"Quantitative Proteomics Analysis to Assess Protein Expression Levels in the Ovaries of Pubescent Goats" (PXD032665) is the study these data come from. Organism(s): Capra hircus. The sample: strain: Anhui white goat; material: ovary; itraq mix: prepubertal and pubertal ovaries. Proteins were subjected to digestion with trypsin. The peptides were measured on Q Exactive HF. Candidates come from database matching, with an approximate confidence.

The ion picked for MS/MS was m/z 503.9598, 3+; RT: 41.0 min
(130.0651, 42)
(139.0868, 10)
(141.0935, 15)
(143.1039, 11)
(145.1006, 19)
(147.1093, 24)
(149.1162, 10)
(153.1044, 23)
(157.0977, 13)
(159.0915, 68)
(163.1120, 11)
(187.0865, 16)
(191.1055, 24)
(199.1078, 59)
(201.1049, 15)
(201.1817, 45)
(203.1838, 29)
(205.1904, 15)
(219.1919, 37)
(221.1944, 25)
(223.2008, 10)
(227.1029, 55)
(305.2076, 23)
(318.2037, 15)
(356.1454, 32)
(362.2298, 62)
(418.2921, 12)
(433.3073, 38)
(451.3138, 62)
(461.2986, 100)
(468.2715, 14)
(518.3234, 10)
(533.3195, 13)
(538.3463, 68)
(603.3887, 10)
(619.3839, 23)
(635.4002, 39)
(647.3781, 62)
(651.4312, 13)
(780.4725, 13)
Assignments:
  159.0915 immonium W
  305.2076 whole tag
  318.2037 y(3)++
  362.2298 b(1)
  433.3073 a(2)
  451.3138 y(1)
  461.2986 b(2)
  538.3463 y(2)
  619.3839 a(3)
  635.4002 y(3)
  647.3781 b(3)
Ranked matches:
  [+304.2054]-GVWPMPSK[+304.2054] (confident)
Elemental formula: C56[13C]14H112N16[15N]2O16S | Calculated mass: 1508.8635 Da | Precursor mass error: -3.9 ppm | Intensity explained: 47% | Bonds covered: 6 of 7 | Order not shown by the fragments: P4-M5